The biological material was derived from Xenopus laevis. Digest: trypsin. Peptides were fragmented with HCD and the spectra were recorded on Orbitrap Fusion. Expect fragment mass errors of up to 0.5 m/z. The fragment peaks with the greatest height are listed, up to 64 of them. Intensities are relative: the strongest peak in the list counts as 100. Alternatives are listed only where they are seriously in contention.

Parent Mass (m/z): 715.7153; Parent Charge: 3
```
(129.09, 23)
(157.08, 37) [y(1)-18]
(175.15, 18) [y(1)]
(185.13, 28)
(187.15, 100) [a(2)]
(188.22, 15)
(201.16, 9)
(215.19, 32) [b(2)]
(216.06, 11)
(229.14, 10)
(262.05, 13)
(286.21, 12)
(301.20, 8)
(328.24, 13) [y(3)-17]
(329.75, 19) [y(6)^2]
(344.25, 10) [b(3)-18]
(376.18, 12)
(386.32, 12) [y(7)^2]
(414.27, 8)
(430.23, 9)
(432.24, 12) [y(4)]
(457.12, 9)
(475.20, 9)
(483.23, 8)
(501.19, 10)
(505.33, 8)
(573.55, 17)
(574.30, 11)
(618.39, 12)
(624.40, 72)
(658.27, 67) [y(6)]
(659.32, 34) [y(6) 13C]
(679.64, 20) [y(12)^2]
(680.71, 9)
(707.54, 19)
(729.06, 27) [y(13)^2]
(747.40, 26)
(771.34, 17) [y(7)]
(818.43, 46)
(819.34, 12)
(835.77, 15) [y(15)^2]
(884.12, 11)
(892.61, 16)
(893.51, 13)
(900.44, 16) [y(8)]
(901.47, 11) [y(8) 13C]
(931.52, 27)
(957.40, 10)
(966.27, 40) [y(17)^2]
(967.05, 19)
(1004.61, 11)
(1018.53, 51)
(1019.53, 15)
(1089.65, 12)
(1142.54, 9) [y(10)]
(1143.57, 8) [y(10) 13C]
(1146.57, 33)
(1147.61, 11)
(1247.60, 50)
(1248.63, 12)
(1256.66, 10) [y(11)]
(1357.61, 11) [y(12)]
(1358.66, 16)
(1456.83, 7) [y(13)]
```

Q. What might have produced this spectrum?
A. {"TLFNNVVTNNKEIPESAVR": "99%"}

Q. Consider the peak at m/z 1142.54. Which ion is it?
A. m/z: 1142.54 | Ion: y(10) | Description: the last 10 residues (NKEIPESAVR), charge 1+

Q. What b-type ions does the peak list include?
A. b2.

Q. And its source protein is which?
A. Bifunctional purine biosynthesis protein ATIC (LOC443576, Q6ING0), residues 400 to 418 (not unique: other genes encoding it, 2).